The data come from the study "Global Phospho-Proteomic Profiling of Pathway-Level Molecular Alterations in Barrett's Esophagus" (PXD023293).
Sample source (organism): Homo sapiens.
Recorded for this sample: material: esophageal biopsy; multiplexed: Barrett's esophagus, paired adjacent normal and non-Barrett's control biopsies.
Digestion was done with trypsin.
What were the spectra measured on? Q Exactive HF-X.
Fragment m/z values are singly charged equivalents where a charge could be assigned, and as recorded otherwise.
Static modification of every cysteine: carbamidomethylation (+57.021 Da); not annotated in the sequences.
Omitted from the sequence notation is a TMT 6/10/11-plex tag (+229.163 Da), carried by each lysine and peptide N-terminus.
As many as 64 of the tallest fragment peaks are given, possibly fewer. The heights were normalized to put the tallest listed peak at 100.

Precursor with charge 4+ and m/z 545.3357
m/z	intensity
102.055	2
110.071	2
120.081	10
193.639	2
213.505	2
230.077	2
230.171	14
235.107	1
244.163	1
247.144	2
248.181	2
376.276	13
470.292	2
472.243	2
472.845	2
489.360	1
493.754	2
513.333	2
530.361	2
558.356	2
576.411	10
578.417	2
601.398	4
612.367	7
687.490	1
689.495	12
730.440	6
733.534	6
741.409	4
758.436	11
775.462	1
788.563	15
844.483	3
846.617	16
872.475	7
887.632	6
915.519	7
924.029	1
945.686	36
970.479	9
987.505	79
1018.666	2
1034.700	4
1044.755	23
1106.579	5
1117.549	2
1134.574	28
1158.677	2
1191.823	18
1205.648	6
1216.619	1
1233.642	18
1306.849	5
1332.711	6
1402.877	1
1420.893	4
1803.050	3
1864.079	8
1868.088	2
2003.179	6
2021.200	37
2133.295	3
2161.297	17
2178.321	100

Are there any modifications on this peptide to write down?
No, none.

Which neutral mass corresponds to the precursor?
2177.314 Da, the result of (m/z minus 1.00728) times 4.

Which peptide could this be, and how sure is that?
RTAAENDFVVLKK
Posterior probability: 99%

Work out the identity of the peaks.
y1 at 376.276, y2 at 733.534, y3 at 846.617, y4 at 945.686, y5 at 1044.755, y6 at 1191.823, y7 at 1306.849, y8 at 1420.893, b1^2 at 193.639, b2^2 at 244.163, b3 at 558.356, b5 at 758.436, b6 at 872.475, b7 at 987.505, b8 at 1134.574, b9 at 1233.642, b10 at 1332.711, b12 at 1803.050, y8-H2O at 1402.877, b2-NH3 at 470.292, b4-NH3 at 612.367, b5-NH3 at 741.409, b7-NH3 at 970.479, b8-NH3 at 1117.549, b9-NH3 at 1216.619, a3 at 530.361, a5 at 730.440, a6 at 844.483, a8 at 1106.579, a9 at 1205.648, precursor at 2178.321, internal ND at 230.077, internal FV at 247.144, E immonium at 102.055, F immonium at 120.081, whole tag at 230.171

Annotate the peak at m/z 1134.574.
The peak at m/z 1134.574 is the ion b8, which here means the first 8 residues (RTAAENDF), charge 1+.

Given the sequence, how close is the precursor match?
The m/z calculates to 545.3358, so the error is -0.2 ppm.

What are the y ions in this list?
y1, y2, y3, y4, y5, y6, y7 and y8.